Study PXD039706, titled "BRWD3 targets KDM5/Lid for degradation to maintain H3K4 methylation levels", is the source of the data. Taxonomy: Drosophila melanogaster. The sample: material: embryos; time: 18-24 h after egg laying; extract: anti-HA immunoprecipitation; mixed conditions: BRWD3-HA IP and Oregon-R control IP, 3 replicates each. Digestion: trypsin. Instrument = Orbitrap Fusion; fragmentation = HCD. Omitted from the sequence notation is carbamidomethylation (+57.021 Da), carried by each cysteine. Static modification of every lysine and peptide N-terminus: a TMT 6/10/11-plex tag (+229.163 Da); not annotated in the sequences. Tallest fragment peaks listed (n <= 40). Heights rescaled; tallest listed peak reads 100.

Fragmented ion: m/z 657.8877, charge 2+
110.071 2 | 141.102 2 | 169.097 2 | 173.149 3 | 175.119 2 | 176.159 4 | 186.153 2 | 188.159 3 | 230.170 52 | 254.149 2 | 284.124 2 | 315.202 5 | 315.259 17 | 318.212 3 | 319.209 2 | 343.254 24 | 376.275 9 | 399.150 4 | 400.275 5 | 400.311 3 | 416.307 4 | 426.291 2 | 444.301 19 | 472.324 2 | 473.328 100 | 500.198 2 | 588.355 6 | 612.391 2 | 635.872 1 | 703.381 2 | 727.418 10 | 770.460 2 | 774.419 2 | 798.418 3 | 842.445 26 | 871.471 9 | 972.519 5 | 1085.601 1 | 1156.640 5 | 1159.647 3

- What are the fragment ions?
  376.275 [y1 +K], 473.328 [y2 +P], 588.355 [y3 +D], 703.381 [y4 +D], 774.419 [y5 +A], 871.471 [y6 +P], 972.519 [y7 +T], 343.254 [b1 +I], 444.301 [b2 +T], 612.391 [b4 +PA], 727.418 [b5 +D], 842.445 [b6 +D], 426.291 [b2-H2O], 315.259 [a1], 416.307 [a2], 141.102 [internal-PA-CO], 169.097 [internal-PA], 284.124 [internal-PAD], 399.150 [internal-PADD], 230.170 [tag ion]

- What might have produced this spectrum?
  ITPADDPK
Estimated confidence: 99%